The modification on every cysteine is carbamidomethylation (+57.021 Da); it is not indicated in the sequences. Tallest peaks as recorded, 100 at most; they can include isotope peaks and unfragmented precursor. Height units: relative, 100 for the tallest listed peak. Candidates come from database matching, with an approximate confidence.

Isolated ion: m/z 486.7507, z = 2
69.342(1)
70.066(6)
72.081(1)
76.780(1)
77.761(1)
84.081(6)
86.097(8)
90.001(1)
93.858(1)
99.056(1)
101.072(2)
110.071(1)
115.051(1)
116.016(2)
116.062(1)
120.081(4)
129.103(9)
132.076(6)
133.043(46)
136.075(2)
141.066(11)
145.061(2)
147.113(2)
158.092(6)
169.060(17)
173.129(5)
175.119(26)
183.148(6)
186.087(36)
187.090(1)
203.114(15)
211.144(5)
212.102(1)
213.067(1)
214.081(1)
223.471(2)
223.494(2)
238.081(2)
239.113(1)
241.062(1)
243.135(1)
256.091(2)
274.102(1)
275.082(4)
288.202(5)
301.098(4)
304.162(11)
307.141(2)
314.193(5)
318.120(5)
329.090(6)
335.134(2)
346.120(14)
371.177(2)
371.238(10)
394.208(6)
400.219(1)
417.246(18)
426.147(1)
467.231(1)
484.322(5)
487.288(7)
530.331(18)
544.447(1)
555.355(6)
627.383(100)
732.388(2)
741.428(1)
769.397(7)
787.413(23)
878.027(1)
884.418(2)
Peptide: ANCPIIER [almost certain]
Calculated monoisotopic mass: 971.4859 Da | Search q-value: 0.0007 | From protein: Small ribosomal subunit protein uS7 domain-containing protein (BJF96_g4086, A0A2J8ECA0) | Residues: 72-79 | Species: Verticillium dahliae
Ion assignments: 175.119 y1; 304.162 y2; 417.246 y3; 530.331 y4; 627.383 y5; 314.193 y5++; 787.413 y6; 394.208 y6++; 186.087 b2; 346.120 b3; 400.219 y3-NH3; 769.397 y6-H2O; 169.060 b2-NH3; 329.090 b3-NH3; 426.147 b4-NH3; 158.092 a2; 318.120 a3; 183.148 int(PI-CO); 211.144 int(PI); 243.135 int(IE); 275.082 int(NC); 371.177 int(CPI); 70.066 P immonium; 86.097 L/I immonium; 133.043 C(cam) immonium; 187.090 b2 isotope

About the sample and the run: Sample: Verticillium dahliae JR2. Conditions of this sample: strain: JR2; material: mycelium; medium: simulated xylem medium; time: 2 days; extract: GFP pull-down eluate. Enzymatic digestion was performed using trypsin. Data acquired on Q Exactive HF. The software merged each recognised isotope cluster into one peak at charge 1.